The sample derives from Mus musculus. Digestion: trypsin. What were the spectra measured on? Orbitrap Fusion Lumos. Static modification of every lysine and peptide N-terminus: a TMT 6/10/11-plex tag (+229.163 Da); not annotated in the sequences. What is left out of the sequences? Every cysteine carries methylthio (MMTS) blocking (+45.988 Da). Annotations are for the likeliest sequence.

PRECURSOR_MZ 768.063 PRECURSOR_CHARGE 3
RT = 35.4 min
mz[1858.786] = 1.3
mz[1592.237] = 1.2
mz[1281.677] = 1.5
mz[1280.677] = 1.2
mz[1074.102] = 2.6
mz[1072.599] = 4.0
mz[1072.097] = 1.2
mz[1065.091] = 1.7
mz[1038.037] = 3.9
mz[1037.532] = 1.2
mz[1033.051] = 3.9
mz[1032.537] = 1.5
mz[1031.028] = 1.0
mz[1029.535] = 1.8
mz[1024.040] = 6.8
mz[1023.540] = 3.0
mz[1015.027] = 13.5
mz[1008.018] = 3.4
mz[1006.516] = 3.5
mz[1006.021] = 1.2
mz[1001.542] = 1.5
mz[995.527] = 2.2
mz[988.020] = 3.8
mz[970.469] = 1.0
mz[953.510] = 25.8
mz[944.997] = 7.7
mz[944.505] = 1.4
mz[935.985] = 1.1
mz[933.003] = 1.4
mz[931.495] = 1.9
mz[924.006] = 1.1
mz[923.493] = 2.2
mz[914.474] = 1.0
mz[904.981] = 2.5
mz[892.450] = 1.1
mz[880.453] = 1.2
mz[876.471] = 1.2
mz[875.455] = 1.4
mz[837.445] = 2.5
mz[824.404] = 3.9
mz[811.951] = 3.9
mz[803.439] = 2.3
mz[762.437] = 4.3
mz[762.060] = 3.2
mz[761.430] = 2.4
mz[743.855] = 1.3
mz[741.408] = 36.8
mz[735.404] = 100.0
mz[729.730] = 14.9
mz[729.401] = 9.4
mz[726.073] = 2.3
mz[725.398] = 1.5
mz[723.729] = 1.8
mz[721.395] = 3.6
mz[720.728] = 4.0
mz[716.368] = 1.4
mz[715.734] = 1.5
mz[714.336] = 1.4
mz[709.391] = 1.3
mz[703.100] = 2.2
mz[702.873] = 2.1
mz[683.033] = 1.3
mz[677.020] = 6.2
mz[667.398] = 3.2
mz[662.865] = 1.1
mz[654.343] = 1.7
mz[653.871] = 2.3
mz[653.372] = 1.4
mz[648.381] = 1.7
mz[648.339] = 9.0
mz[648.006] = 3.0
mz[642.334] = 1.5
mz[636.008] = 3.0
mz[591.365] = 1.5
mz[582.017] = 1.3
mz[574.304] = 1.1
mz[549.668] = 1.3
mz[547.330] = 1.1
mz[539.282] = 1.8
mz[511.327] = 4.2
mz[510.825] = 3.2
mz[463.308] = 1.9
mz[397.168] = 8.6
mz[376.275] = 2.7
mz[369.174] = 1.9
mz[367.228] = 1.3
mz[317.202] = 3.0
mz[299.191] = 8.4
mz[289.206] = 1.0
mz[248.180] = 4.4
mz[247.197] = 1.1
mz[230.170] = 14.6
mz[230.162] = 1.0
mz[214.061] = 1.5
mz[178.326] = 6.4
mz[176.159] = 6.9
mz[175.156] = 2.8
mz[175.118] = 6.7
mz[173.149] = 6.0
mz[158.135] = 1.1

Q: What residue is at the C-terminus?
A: Arginine (R).

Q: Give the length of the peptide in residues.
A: 17 amino acid residues.

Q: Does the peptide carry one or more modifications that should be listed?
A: Yes, record phosphorylation on S1.

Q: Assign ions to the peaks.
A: 175.118 [y1], 230.170 [intact tag], 369.174 [a1], 397.168 [b1], 539.282 [y10^2], 636.008 [y16^3], 709.391 [y11-17^2], 735.404 [parent-98^3], 761.430 [y12^2], 762.060 [parent-18^3], 803.439 [y13-17^2], 811.951 [y13^2], 824.404 [y8], 876.471 [y14^2], 904.981 [y15^2], 944.505 [y16-18^2], 944.997 [y16-17^2], 953.510 [y16^2]

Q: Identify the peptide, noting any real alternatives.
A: S[+79.9663]PGETSKPRPFAGGGYR (confidence 0.99)